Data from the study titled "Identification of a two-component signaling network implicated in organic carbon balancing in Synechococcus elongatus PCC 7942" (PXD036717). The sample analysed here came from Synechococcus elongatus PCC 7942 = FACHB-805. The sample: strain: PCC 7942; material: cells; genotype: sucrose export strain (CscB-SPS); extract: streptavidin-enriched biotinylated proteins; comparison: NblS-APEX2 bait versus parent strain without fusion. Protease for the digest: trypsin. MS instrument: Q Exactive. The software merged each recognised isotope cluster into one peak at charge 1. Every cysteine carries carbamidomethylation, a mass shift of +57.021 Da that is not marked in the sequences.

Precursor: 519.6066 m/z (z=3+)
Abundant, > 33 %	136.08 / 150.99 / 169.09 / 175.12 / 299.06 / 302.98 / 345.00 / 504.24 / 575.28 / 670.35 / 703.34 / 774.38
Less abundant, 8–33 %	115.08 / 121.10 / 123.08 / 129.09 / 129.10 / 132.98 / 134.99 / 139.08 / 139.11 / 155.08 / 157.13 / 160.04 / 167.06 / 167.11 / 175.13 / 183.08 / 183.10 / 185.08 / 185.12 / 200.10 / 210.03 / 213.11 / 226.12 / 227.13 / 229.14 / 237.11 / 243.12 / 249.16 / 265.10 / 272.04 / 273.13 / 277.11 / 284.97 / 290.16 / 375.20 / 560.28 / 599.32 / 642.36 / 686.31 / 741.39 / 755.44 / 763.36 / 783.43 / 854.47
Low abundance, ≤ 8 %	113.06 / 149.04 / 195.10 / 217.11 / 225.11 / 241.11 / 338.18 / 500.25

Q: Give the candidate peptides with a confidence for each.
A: IDRDVAIAQAEAER, probability 99%

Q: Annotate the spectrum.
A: {"y1+": 175.12, "y3+": 375.20, "b4+": 500.25, "y4+": 504.24, "y5+": 575.28, "b5+": 599.32, "a6+": 642.36, "b6+": 670.35, "y6-NH3+": 686.31, "y6+": 703.34, "a7+": 755.44, "y7+": 774.38, "b7+": 783.43, "b8+": 854.47}

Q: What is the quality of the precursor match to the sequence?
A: The error is +1.6 ppm, given a calculated m/z of 519.6058.